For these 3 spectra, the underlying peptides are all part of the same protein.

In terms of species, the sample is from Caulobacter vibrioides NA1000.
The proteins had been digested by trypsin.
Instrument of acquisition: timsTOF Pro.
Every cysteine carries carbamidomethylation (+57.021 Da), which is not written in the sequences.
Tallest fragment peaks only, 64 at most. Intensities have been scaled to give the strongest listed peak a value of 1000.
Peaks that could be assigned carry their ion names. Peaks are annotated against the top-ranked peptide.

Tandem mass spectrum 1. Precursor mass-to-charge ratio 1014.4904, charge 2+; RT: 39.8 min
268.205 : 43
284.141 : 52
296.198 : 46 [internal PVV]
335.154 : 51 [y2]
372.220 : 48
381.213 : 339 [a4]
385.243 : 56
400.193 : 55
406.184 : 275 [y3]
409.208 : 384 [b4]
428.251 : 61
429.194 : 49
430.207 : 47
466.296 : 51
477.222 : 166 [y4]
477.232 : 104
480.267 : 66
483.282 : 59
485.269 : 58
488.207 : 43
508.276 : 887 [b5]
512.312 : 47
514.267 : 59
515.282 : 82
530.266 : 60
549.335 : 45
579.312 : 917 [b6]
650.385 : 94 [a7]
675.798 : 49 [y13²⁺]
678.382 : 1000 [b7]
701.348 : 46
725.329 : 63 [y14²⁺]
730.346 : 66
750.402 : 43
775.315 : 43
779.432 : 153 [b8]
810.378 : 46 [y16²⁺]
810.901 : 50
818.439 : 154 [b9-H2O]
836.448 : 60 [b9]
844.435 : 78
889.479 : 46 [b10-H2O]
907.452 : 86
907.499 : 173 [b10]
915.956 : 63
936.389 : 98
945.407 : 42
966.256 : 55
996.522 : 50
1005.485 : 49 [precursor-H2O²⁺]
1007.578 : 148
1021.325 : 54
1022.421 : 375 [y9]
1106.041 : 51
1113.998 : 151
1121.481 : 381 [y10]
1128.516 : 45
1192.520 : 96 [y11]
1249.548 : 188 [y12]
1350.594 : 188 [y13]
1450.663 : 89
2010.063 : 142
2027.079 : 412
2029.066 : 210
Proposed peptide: [Gln->pyro-Glu]-QTPVVAVTGAVSDDEVAACR - high

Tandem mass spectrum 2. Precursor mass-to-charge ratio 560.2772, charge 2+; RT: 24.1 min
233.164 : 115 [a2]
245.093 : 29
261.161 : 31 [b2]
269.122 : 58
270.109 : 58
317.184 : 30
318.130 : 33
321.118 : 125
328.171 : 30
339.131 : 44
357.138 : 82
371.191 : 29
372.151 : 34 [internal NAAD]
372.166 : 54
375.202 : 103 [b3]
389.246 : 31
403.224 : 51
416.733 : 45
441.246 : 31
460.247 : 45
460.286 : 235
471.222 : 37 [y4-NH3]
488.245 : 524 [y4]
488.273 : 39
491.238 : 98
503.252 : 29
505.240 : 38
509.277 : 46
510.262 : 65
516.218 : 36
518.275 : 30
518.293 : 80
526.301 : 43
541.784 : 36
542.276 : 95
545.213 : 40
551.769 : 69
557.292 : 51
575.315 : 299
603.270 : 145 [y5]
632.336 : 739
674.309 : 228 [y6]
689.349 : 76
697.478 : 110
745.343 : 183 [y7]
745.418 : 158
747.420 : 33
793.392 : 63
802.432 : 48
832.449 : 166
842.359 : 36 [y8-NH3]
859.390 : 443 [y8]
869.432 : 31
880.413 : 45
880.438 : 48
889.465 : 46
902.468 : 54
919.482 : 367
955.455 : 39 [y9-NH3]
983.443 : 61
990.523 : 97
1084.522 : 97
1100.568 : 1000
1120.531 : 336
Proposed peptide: FINAADPTDR - high
Looks chimeric with: QASSLGDAITR (2+, m/z 559.79): 460.286 is y4, 575.315 is y5, 632.336 is y6, 745.418 is y7, 832.449 is y8, 919.482 is y9, 990.523 is y10

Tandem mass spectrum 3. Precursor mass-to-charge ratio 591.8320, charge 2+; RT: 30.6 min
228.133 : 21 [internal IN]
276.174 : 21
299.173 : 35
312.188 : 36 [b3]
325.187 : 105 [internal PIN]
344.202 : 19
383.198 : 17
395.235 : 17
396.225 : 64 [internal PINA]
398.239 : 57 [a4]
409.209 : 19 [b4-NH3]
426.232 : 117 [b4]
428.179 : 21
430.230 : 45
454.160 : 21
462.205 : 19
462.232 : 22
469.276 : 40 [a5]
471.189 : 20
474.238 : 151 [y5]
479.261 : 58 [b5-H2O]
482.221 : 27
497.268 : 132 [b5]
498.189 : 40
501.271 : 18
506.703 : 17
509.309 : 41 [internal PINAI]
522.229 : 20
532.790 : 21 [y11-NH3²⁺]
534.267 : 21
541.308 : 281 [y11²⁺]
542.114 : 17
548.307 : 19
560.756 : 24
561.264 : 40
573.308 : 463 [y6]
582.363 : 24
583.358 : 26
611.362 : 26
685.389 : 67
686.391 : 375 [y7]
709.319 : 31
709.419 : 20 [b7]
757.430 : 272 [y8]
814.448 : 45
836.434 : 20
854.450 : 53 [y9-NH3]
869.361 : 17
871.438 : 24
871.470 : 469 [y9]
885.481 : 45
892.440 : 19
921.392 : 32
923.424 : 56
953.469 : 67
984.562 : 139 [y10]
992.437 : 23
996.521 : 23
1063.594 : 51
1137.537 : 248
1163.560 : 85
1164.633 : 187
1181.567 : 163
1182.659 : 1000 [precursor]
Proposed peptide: TPINAIVNGAGR - high

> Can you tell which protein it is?
histidine kinase (CCNA_01777, A0A0H3C7D7).

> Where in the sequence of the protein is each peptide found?
FINAADPTDR (71-80), TPINAIVNGAGR (217-228), QTPVVAVTGAVSDDEVAACR (518-537).

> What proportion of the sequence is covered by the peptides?
They account for 42 of the protein's 560 residues (8%).